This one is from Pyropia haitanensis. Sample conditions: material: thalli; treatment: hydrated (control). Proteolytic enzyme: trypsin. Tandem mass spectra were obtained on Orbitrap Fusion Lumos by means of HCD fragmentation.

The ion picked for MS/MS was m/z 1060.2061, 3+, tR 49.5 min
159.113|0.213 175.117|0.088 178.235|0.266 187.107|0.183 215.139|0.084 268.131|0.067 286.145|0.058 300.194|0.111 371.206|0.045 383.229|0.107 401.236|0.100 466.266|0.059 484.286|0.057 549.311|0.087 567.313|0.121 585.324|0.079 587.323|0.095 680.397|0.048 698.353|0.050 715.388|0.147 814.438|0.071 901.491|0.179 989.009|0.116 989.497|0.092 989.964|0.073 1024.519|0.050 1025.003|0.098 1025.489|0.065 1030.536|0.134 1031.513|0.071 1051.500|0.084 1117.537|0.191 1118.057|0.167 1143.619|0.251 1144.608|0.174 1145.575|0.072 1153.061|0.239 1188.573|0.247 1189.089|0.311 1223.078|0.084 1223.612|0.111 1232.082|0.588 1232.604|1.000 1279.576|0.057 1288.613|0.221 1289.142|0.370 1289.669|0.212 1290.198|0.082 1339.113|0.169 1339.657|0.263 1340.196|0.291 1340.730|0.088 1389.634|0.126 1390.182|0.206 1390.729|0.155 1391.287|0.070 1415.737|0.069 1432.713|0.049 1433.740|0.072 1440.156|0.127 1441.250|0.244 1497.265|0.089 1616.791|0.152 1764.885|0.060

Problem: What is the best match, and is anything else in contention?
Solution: SVITTTISAADAAGRFPSSSDLESVQGNIQR (very strong, 99%)

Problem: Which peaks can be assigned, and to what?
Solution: 159.113 a2, 175.117 y1, 187.107 b2, 215.139 int. IT, 286.145 y2-NH3, 300.194 b3, 383.229 b4-H2O, 401.236 b4, 484.286 b5-H2O, 585.324 b6-H2O, 587.323 y5, 698.353 y6-NH3, 715.388 y6, 814.438 y7, 901.491 y8, 989.009 y18++, 1024.519 y19++, 1030.536 y9, 1051.500 y20-NH3++, 1117.537 y21++, 1143.619 y10, 1153.061 y22++, 1188.573 y23++, 1223.078 y24-H2O++, 1223.612 b25-H2O++, 1232.082 y24++, 1232.604 b25++, 1415.737 b15, 1432.713 y13, 1616.791 y15

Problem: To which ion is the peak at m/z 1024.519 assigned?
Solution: The peak at m/z 1024.519 is y19++: the last 19 residues (AGRFPSSSDLESVQGNIQR), charge 2+.

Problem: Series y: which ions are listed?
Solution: y1, y5, y6, y7, y8, y9, y10, y13, y15, y18, y19, y21, y22, y23 and y24.

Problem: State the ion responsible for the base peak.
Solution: m/z 1232.604 represents b25++, namely the first 25 residues (SVITTTISAADAAGRFPSSSDLESV), charge 2+.